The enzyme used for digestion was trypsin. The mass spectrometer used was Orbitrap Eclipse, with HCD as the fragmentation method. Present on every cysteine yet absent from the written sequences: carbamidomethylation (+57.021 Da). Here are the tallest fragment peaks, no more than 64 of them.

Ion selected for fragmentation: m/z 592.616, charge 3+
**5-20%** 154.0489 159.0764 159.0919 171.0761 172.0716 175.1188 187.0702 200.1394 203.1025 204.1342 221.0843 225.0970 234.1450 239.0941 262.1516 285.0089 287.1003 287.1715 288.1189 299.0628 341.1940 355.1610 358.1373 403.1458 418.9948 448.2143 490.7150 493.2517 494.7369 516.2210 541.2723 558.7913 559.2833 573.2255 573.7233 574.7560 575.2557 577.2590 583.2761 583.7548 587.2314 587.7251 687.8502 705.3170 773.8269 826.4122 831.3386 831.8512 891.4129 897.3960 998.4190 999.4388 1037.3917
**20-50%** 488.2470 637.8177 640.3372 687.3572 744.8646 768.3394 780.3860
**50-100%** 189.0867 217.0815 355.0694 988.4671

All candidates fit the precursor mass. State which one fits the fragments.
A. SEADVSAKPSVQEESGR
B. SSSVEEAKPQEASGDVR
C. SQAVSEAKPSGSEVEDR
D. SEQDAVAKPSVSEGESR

Select A (SEADVSAKPSVQEESGR).

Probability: 99%
Labelled peaks: y1 at 175.1188 | y4 at 448.2143 | y5 at 577.2590 | y6 at 705.3170 | y8 at 891.4129 | y9 at 988.4671 | y9 2+ at 494.7369 | y10 2+ at 558.7913 | y12 2+ at 637.8177 | y13 2+ at 687.3572 | y14 2+ at 744.8646 | y15 2+ at 780.3860 | b2 at 217.0815 | b3 at 288.1189 | b4 at 403.1458 | a2 at 189.0867 | int. SA at 159.0764 | int. AD at 187.0702 | int. AK at 200.1394 | int. SAK at 287.1715